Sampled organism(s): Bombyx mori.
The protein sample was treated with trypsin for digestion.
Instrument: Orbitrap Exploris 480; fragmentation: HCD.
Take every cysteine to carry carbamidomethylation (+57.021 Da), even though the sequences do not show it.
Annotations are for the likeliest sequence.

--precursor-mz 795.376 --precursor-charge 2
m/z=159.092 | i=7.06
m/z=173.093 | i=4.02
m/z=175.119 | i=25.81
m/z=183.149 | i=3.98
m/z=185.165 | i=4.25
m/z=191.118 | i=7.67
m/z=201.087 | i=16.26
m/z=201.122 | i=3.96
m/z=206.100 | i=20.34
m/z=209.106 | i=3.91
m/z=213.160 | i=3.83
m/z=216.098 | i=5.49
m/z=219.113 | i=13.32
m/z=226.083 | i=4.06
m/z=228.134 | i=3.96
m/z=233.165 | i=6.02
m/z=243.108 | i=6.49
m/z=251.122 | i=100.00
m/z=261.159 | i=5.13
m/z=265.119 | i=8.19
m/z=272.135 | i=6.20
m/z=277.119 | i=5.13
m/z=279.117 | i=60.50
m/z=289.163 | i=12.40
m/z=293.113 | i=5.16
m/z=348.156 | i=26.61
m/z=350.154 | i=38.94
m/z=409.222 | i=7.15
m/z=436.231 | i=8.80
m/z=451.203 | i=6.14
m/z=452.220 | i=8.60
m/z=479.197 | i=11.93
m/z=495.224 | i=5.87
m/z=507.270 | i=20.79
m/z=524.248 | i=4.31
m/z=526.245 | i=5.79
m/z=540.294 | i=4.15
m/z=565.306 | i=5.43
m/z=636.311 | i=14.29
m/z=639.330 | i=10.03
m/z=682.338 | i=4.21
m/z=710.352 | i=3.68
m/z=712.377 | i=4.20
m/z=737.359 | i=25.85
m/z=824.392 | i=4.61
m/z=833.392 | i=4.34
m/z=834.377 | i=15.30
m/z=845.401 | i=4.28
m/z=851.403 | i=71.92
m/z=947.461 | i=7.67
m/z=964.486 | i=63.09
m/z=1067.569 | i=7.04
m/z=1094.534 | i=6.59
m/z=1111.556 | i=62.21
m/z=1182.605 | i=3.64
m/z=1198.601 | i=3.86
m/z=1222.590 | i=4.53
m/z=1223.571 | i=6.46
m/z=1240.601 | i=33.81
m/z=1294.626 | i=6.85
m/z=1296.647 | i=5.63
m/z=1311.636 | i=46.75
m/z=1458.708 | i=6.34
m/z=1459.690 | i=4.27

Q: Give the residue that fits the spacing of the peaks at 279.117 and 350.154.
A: Delta = 71.037; match: alanine (A) (residue mass 71.037).

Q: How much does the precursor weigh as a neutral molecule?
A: 1588.737 Da, i.e. (m/z − 1.00728) × 2.

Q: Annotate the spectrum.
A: 175.119 -> y(1) +R; 289.163 -> y(2) +N; 436.231 -> y(3) +F; 507.270 -> y(4) +A; 636.311 -> y(5) +E; 737.359 -> y(6) +T; 851.403 -> y(7) +N; 964.486 -> y(8) +L; 1111.556 -> y(9) +F; 1240.601 -> y(10) +E; 1311.636 -> y(11) +A; 1458.708 -> y(12) +F; 279.117 -> b(2) +MF; 350.154 -> b(3) +A; 479.197 -> b(4) +E; 272.135 -> y(2)-NH3; 833.392 -> y(7)-H2O; 834.377 -> y(7)-NH3; 947.461 -> y(8)-NH3; 1094.534 -> y(9)-NH3; 1222.590 -> y(10)-H2O; 1223.571 -> y(10)-NH3; 251.122 -> a(2); 451.203 -> a(4); 173.093 -> int(AE-CO); 191.118 -> int(FA-CO); 201.087 -> int(AE); 216.098 -> int(NT); 219.113 -> int(FA); 228.134 -> int(LN); 233.165 -> int(FL-CO); 261.159 -> int(FL); 277.119 -> int(EF); 348.156 -> int(FAE); 495.224 -> int(FAEF)

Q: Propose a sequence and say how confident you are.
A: MFAEFLNTEAFNR, secure, 99%

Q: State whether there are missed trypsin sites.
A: None.